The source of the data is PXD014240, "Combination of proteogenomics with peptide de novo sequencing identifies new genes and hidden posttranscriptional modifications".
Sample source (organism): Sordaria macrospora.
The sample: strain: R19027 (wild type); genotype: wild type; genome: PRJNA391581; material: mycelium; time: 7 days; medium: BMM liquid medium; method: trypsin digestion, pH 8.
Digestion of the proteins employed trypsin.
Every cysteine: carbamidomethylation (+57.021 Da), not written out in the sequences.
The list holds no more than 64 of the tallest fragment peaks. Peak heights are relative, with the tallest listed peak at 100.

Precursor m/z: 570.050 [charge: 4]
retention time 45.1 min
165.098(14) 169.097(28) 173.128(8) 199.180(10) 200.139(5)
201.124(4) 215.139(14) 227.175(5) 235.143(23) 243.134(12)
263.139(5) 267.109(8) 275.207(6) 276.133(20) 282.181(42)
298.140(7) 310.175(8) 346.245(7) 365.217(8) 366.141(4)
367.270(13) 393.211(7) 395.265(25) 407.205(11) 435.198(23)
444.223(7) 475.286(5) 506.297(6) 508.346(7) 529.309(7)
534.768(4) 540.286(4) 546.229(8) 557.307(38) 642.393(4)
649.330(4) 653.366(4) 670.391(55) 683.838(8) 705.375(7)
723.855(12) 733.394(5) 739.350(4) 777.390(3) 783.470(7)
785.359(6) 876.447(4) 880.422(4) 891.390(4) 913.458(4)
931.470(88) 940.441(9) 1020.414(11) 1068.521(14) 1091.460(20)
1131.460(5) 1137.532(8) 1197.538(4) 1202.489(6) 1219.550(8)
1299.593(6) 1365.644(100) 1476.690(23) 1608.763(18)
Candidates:
1) FQPALIIEPAEHPETEEAKK [99%]
Modified residues: none
Molecular formula: C103H161N25O33
Theoretical neutral mass: 2276.1689 Da
Matched intensity: 57%
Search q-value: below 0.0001
From protein: Carrier domain-containing protein (SMACR_07671, A0A8S9A141)
Position in protein: 461-480
Ion assignments: int(PA) 169.097 | int(LI-CO) 199.180 | int(AK) 200.139 | int(IE-CO) 215.139 | int(LI) 227.175 | int(IE) 243.134 | int(EH) 267.109 | y2 275.207 | b2 276.133 | int(PAL) 282.181 | int(EPA) 298.140 | y3 346.245 | int(PALI) 395.265 | int(PAEH) 435.198 | b4 444.223 | y4 475.286 | int(PALII) 508.346 | a5 529.309 | y9++ 534.768 | b5 557.307 | a6 642.393 | b6-NH3 653.366 | b6 670.391 | y6 705.375 | b7 783.470 | y8-H2O 913.458 | y8 931.470 | y9 1068.521 | y13-H2O 1476.690